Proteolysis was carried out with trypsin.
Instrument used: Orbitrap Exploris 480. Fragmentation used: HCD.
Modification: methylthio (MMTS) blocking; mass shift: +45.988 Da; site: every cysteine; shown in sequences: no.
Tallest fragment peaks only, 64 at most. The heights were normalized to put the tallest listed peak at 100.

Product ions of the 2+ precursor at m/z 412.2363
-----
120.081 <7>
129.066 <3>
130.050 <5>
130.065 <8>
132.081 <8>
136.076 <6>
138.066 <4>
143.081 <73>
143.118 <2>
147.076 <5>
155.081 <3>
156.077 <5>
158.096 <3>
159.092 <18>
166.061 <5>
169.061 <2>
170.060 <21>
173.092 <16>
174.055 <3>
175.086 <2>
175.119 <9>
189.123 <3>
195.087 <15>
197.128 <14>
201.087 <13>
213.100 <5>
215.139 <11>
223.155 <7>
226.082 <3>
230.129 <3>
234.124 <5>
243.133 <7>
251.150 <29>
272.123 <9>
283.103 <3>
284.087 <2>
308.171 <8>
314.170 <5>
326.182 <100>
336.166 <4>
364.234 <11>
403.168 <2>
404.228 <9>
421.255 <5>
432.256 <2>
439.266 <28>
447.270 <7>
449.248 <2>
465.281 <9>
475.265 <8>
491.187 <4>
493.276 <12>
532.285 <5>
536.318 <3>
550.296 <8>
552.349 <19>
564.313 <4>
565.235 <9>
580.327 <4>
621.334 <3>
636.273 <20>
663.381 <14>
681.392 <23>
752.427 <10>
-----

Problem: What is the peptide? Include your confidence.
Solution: AAEILHGL - 0.99

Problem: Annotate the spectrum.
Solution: y2 189.123; y3 326.182; y4 439.266; y5 552.349; y6 681.392; y7 752.427; b2 143.081; b3 272.123; y3-18 308.171; y4-18 421.255; y6-18 663.381; internal AE-28 173.092; internal HG 195.087; internal AE 201.087; internal EI-28 215.139; internal LH-28 223.155; internal EI 243.133; internal LH 251.150; internal AEI 314.170; internal ILH 364.234; internal EILH 493.276

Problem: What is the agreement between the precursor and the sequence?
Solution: The mass error is -2.3 ppm, as the calculated m/z is 412.2373.

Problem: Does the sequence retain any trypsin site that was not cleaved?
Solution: Missed sites: 0.

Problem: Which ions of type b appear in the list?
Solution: b2 and b3.

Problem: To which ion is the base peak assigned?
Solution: The ion y3 gives the peak at m/z 326.182; it corresponds to the last 3 residues (HGL), charge 1+.